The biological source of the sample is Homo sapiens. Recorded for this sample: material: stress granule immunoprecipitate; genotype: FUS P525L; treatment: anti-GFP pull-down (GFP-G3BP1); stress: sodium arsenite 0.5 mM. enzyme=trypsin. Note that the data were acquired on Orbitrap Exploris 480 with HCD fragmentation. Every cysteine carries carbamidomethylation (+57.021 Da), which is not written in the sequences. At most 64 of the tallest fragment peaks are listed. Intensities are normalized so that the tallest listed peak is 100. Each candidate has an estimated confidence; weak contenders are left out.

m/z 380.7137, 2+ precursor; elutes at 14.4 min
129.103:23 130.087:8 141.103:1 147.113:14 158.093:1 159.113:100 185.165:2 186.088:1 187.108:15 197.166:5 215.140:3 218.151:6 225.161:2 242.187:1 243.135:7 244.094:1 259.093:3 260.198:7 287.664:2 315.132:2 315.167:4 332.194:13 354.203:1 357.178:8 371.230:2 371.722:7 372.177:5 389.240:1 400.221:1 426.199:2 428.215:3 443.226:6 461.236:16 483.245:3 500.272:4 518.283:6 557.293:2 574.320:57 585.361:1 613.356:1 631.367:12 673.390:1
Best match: SVIENAK (likely, 70%); or SVLENAK (unlikely, 30%)
Neutral mass: 759.413 Da
Peak assignments under the best match: 129.103 y1-H2O, 130.087 y1-NH3, 147.113 y1, 158.093 internal NA-CO, 159.113 a2, 186.088 internal NA, 187.108 b2, 215.140 internal IE-CO, 218.151 y2, 243.135 internal IE, 244.094 internal EN, 287.664 y5++, 315.132 internal ENA, 315.167 y3-NH3, 332.194 y3, 357.178 internal IEN, 428.215 internal IENA, 443.226 y4-H2O, 461.236 y4, 557.293 y5-NH3, 574.320 y5, 673.390 y6